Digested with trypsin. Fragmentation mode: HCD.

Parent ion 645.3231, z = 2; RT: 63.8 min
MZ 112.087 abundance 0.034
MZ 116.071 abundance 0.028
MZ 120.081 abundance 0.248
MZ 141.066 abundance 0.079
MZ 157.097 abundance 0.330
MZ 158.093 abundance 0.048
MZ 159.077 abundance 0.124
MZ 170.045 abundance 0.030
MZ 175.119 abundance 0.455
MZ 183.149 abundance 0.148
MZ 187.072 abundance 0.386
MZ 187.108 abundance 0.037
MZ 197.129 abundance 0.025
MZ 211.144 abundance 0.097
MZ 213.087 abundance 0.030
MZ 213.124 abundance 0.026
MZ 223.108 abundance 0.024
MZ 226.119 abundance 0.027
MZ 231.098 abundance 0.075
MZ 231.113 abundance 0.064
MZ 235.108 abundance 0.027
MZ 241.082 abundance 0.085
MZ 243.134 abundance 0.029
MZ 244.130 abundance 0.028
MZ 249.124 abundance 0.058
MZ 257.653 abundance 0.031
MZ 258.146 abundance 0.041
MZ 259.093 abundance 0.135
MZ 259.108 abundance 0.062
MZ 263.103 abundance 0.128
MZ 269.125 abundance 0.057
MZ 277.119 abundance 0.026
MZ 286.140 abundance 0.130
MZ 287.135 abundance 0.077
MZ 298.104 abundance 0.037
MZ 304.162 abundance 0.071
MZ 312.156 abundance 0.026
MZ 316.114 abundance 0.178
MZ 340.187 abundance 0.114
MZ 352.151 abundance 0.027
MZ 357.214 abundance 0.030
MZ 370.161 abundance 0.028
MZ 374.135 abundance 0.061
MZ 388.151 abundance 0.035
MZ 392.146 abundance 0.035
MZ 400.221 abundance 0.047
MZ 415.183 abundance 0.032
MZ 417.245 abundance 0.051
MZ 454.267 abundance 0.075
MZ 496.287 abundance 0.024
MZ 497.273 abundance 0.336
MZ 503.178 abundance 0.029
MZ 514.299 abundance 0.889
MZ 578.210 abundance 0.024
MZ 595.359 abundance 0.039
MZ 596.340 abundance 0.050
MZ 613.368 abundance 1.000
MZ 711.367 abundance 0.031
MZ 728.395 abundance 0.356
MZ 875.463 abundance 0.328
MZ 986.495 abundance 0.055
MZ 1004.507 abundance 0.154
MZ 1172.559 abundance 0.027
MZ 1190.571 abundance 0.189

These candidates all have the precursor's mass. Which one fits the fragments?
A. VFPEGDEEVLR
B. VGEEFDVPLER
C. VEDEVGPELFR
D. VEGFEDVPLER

B fits best. A count of matched b and y ions gives 2 for A, 12 for B, 2 for C and 10 for D.

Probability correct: 99%
Marked peaks: 112.087 is R-NH3 immonium; 120.081 is F immonium; 157.097 is b2; 158.093 is y1-NH3; 159.077 is internal GE-CO; 175.119 is y1; 183.149 is internal PL-CO; 187.072 is internal GE; 197.129 is internal VP; 211.144 is internal PL; 231.098 is internal EE-CO; 235.108 is internal FD-CO; 241.082 is internal EE-H2O; 243.134 is internal LE; 249.124 is internal EF-CO; 258.146 is a3; 259.093 is internal EE; 259.108 is internal EF-H2O; 263.103 is internal FD; 277.119 is internal EF; 286.140 is b3; 287.135 is y2-NH3; 298.104 is internal GEE-H2O; 304.162 is y2; 312.156 is internal DVP; 316.114 is internal GEE; 340.187 is internal PLE; 374.135 is internal EFD-H2O; 392.146 is internal EFD; 400.221 is y3-NH3; 415.183 is b4; 417.245 is y3; 496.287 is y4-H2O; 497.273 is y4-NH3; 514.299 is y4; 595.359 is y5-H2O; 596.340 is y5-NH3; 613.368 is y5; 711.367 is y6-NH3; 728.395 is y6; 875.463 is y7; 1004.507 is y8; 1172.559 is y10-H2O; 1190.571 is y10